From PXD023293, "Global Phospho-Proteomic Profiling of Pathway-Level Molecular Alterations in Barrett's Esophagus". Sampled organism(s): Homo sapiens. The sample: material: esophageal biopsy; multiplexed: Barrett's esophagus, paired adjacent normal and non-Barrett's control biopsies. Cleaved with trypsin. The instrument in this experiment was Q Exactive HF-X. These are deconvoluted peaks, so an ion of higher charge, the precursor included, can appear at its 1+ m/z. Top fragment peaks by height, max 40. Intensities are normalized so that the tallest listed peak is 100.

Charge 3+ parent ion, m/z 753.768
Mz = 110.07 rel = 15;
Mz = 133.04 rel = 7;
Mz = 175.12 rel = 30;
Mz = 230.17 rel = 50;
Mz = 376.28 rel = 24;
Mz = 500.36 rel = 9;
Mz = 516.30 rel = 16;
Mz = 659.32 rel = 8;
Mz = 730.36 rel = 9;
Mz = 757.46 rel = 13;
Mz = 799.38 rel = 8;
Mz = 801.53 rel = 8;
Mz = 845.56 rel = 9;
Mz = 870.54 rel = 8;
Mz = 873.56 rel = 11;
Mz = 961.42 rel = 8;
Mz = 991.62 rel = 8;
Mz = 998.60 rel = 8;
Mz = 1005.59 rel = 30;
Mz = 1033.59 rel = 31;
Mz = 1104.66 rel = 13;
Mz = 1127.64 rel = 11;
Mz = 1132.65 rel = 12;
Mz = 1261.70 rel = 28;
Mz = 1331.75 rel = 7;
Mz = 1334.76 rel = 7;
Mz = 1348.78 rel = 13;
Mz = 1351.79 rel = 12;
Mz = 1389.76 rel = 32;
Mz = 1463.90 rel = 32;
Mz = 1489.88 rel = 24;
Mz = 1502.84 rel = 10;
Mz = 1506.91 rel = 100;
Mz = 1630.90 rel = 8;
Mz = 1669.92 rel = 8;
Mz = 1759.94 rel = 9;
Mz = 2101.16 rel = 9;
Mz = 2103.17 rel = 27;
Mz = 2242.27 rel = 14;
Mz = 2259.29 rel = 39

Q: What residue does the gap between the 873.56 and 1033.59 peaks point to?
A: The observed gap, 160.03, agrees with the residue mass of cysteine (C) with carbamidomethylation, 160.03.

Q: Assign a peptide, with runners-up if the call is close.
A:
* (+229.16)-K(+229.16)GTQC(+57.02)VEQIQELVLR [near certain]

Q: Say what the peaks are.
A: 133.04 C(cam) immonium | 175.12 y1 | 230.17 cleaved tag | 500.36 y4 | 757.46 y6 | 845.56 a4 | 870.54 y7 | 873.56 b4 | 998.60 y8 | 1005.59 a5 | 1033.59 b5 | 1104.66 a6 | 1127.64 y9 | 1132.65 b6 | 1261.70 b7 | 1389.76 b8 | 1502.84 b9 | 1630.90 b10 | 1759.94 b11 | 2259.29 prec

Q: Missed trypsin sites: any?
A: Uncut after K1; total 1.

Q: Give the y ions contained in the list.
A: y1, y4, y6, y7, y8 and y9.